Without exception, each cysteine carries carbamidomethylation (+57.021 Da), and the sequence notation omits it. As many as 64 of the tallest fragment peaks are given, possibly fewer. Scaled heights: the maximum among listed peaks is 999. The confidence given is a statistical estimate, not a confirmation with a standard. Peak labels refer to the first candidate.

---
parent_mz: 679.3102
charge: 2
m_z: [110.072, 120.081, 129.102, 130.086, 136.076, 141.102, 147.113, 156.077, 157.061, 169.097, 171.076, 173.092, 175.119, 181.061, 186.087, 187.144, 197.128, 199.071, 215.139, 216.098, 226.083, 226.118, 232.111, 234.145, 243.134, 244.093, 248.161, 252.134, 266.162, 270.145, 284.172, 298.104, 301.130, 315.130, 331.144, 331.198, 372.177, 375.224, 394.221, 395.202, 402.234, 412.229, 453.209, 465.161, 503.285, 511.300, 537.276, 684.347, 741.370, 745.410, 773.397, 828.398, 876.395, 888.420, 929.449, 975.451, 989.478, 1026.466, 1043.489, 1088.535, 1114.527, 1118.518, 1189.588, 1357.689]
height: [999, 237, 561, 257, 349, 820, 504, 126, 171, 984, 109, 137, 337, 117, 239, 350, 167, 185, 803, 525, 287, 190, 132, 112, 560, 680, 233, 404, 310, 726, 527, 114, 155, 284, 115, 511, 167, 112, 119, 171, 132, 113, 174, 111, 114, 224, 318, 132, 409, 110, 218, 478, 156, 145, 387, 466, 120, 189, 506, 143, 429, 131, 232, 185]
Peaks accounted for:
m/z 244.093: b2
m/z 216.098: a2
m/z 1043.489: y10
m/z 828.398: y8
m/z 1114.527: y11
m/z 741.370: y7
m/z 929.449: y9
m/z 175.119: y1
m/z 537.276: y5
m/z 226.083: b2-18
m/z 315.130: b3
m/z 120.081: F immonium
m/z 1026.466: y10-17
m/z 684.347: y6
m/z 298.104: b3-17
Best match: NEANTSGFGTFGR
P(correct): 0.99
Could also be: n/a
Modifications: none; Chemical formula: C57H84N18O21; Calculated monoisotopic mass: 1356.6058 Da; Neutral mass: 1356.606 Da; Residues whose order the peaks leave open: N1-E2, G9-G12

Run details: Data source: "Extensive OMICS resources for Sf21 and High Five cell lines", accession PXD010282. Species in the dataset: Spodoptera frugiperda and Trichoplusia ni. Peptides were produced with trypsin as the protease. Note that fragments of known charge are reported as if singly charged.